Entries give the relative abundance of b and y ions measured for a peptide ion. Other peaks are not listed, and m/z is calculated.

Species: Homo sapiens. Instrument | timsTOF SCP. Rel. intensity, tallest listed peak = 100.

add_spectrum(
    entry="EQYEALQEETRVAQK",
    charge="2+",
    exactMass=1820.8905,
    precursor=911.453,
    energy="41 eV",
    masses=np.array([550.214, 621.251, 702.426, 734.336, 960.511, 1088.569]),
    heights=np.array([100, 73, 99, 61, 39, 23]),
    ann=["b(4)", "b(5)", "y(6)", "b(6)", "y(8)", "y(9)"]
)

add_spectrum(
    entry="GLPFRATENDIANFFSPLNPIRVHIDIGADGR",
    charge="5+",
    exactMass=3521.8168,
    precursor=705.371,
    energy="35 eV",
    masses=np.array([418.204, 475.226, 551.270, 588.310, 703.337, 709.897, 743.420, 766.918, 773.886, 871.987, 915.503, 989.037, 1062.571, 1390.709]),
    heights=np.array([61, 58, 94, 72, 47, 13, 100, 84, 92, 81, 32, 63, 58, 39]),
    ann=["y(4)", "y(5)", "b(10)++", "y(6)", "y(7)", "y(13)++", "b(7)", "y(14)++", "b(14)++", "y(16)++", "y(17)++", "y(18)++", "y(19)++", "y(25)++"]
)

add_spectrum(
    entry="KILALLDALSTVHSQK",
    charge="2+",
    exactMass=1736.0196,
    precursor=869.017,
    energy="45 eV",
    masses=np.array([355.270, 362.203, 426.307, 499.262, 539.392, 652.476, 786.410, 838.540, 899.495, 1085.559]),
    heights=np.array([44, 83, 100, 55, 40, 64, 51, 54, 76, 64]),
    ann=["b(3)", "y(3)", "b(4)", "y(4)", "b(5)", "b(6)", "y(7)", "b(8)", "y(8)", "y(10)"]
)

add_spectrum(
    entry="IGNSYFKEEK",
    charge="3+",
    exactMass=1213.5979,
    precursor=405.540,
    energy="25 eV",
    masses=np.array([276.155, 340.684, 372.188, 405.198, 422.216, 465.732, 522.753, 533.293, 534.753, 535.251, 551.264, 680.361, 843.425, 930.457]),
    heights=np.array([39, 25, 24, 59, 49, 100, 51, 17, 42, 29, 85, 78, 59, 33]),
    ann=["y(2)", "y(5)++", "b(4)", "y(3)", "y(6)++", "y(7)++", "y(8)++", "y(4)", "b(9)++", "b(5)", "y(9)++", "y(5)", "y(6)", "y(7)"]
)

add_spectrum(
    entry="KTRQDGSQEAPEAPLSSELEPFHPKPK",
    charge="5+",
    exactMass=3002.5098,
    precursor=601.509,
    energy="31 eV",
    masses=np.array([244.166, 372.261, 425.750, 451.228, 515.749, 551.268, 599.794, 606.372, 654.851, 664.315, 698.367, 699.834, 754.909, 803.435, 850.493, 979.536, 1101.528]),
    heights=np.array([36, 49, 85, 56, 7, 70, 88, 44, 60, 60, 100, 57, 80, 37, 50, 26, 48]),
    ann=["y(2)", "y(3)", "y(7)++", "b(8)++", "b(9)++", "b(10)++", "b(11)++", "y(5)", "y(11)++", "b(12)++", "y(12)++", "b(13)++", "y(13)++", "y(14)++", "y(7)", "y(8)", "b(10)"]
)

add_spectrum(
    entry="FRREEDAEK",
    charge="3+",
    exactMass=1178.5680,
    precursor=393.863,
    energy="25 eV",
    masses=np.array([347.193, 417.199, 452.717, 517.239, 591.262, 718.363]),
    heights=np.array([41, 95, 53, 100, 58, 24]),
    ann=["y(3)", "b(6)++", "b(7)++", "b(8)++", "y(5)", "b(5)"]
)